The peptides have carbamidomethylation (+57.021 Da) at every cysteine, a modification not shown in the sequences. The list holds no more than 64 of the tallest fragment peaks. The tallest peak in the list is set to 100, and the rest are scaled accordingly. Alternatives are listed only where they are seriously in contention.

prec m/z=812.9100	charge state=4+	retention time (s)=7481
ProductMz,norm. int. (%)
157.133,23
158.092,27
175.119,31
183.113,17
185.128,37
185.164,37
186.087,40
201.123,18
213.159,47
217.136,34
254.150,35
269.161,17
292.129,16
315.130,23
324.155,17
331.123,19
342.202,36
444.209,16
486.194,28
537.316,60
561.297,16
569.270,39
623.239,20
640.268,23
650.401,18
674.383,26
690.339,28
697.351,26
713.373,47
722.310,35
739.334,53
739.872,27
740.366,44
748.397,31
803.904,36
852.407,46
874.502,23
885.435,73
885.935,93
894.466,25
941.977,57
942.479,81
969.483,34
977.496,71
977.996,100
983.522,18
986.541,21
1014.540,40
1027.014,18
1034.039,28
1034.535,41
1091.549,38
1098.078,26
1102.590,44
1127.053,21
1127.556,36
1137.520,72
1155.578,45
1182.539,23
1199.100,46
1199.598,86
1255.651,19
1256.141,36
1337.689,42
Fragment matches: y1 +R = 175.119, y11++ = 690.339, y12++ +V = 739.872, y13++ +Q = 803.904, y14++ +Y = 885.435, y15++ +L = 941.977, y16++ +A = 977.496, y17++ +L = 1034.039, y18++ +D = 1091.549, y20++ +GA = 1155.578, b2 +NA = 186.087, b3 +E = 315.130, b5 +GN = 486.194, b7 +PG = 640.268, b8 +V = 739.334, b13 = 1182.539, b23++ = 1199.100, b7-NH3 = 623.239, b8-NH3 = 722.310, a2 = 158.092, PGV internal = 254.150, SGAD internal = 331.123, VIE internal = 342.202, y14++ isotope = 885.935, y15++ isotope = 942.479, y16++ isotope = 977.996, y17++ isotope = 1034.535, b23++ isotope = 1199.598
Best match: NAEGNPGVLSGADLALYQVIEREPVCASYR
Conf.: fairly confident
PTMs: only the fixed ones
Share of listed intensity explained: 53%
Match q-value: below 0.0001
Protein: Glutathione hydrolase proenzyme (ggt, Q5LVR7)
Location: 273-302
Organism: Ruegeria pomeroyi
Probably mixed in: MLSAAGIRDVPPEPMTVLSDLAR, charge 3, m/z 813.77; its peaks: y5 = 561.297, y6 = 674.383, y8 = 874.502, b10 = 1014.540, y10 = 1102.590, b13 = 1337.689

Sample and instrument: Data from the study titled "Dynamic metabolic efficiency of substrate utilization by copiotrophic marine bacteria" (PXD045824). The study's record names Alteromonas macleodii and Ruegeria pomeroyi DSS-3. Experimental condition: strain: DSS-3; material: cells; medium: glucose + acetate. The proteins had been digested by trypsin. Instrument used: Orbitrap Fusion.